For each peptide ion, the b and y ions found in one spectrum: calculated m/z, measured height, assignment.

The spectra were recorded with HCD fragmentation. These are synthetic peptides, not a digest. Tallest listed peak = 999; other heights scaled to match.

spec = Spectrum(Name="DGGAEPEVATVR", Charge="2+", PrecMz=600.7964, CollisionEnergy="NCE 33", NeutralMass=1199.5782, peaks={771.436: (999, "y7"), 230.077: (410, "b3"), 301.114: (180, "b4"), 900.479: (140, "y8"), 386.222: (120, "y7^2"), 545.341: (120, "y5"), 446.272: (100, "y4"), 173.056: (60, "b2"), 674.383: (60, "y6"), 175.119: (40, "y1"), 375.235: (40, "y3"), 430.157: (40, "b5"), 274.187: (20, "y2"), 971.516: (20, "y9")})

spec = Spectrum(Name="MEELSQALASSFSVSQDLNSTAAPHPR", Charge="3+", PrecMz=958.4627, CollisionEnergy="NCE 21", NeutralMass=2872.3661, peaks={986.480: (999, "y19^2"), 1043.022: (856, "y20^2"), 1078.540: (856, "y21^2"), 1186.085: (856, "y23^2"), 950.961: (714, "y18^2"), 390.133: (428, "b3"), 1142.569: (428, "y22^2"), 261.090: (285, "b2"), 503.217: (285, "b4"), 789.345: (285, "b7"), 907.445: (285, "y17^2"), 1242.628: (285, "y24^2"), 1307.149: (285, "y25^2"), 902.429: (143, "b8")})

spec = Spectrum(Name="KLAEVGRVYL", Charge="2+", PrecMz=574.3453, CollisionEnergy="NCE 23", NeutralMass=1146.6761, peaks={906.504: (999, "y8"), 1019.588: (629, "y9"), 508.798: (380, "b9^2"), 607.356: (250, "y5"), 706.425: (250, "y6"), 242.186: (220, "b2"), 835.467: (210, "y7"), 541.334: (120, "b5"), 313.223: (80, "b3"), 442.266: (80, "b4"), 295.165: (70, "y2"), 427.266: (70, "b8^2"), 853.525: (60, "b8"), 754.457: (30, "b7"), 132.102: (20, "y1"), 510.298: (20, "y9^2"), 1016.589: (20, "b9"), 394.234: (10, "y3"), 550.335: (10, "y4")})

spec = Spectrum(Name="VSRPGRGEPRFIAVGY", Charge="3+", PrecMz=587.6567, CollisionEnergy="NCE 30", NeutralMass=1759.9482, peaks={182.081: (999, "y1"), 239.103: (929, "y2"), 420.228: (919, "b8^2"), 922.515: (380, "y8"), 709.881: (300, "y13^2"), 327.196: (230, "b6^2"), 343.209: (180, "b3"), 497.283: (160, "b5"), 790.444: (140, "b15^2"), 761.934: (130, "b14^2"), 712.399: (120, "b13^2"), 669.361: (110, "y6"), 187.108: (100, "b2"), 546.805: (100, "b10^2"), 338.171: (80, "y3"), 1108.579: (60, "y10"), 355.706: (40, "b7^2"), 522.292: (40, "y5"), 526.282: (40, "y9^2")})

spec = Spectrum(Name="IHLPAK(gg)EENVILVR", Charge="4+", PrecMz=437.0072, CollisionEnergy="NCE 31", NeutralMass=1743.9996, peaks={387.271: (999, "y3"), 364.234: (400, "b3"), 251.150: (390, "b2"), 500.355: (340, "y4"), 175.119: (170, "y1"), 274.187: (150, "y2"), 573.799: (80, "b9^2"), 623.333: (60, "b10^2"), 532.324: (40, "b5"), 516.777: (30, "b8^2"), 194.139: (20, "y3^2"), 250.681: (20, "y4^2"), 387.735: (20, "b6^2"), 599.424: (20, "y5"), 774.462: (20, "b6"), 1032.547: (20, "b8"), 452.256: (10, "b7^2"), 713.467: (10, "y6"), 903.505: (10, "b7")})

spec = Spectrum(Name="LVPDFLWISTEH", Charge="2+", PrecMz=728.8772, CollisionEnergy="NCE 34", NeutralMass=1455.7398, peaks={772.362: (999, "y6"), 473.199: (639, "y4"), 586.283: (589, "y5"), 1244.595: (460, "y10"), 1032.515: (350, "y8"), 885.446: (300, "y7"), 1147.542: (300, "y9"), 213.160: (280, "b2"), 622.801: (240, "y10^2"), 386.167: (140, "y3")})

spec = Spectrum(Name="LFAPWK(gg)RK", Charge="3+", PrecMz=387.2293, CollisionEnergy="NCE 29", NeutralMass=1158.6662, peaks={414.746: (999, "y5^2"), 450.264: (340, "y6^2"), 828.484: (190, "y5"), 731.431: (160, "y4"), 523.798: (100, "y7^2"), 545.352: (90, "y3"), 366.219: (70, "y4^2"), 261.160: (50, "b2"), 147.113: (30, "y1"), 303.214: (20, "y2")})

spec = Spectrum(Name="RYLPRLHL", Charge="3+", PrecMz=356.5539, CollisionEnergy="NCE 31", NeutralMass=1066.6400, peaks={343.708: (999, "b5^2"), 320.172: (250, "b2"), 433.256: (200, "b3"), 468.780: (200, "b7^2"), 132.102: (150, "y1"), 635.399: (100, "y5"), 400.250: (80, "b6^2"), 799.494: (70, "b6"), 269.161: (60, "y2"), 318.203: (20, "y5^2")})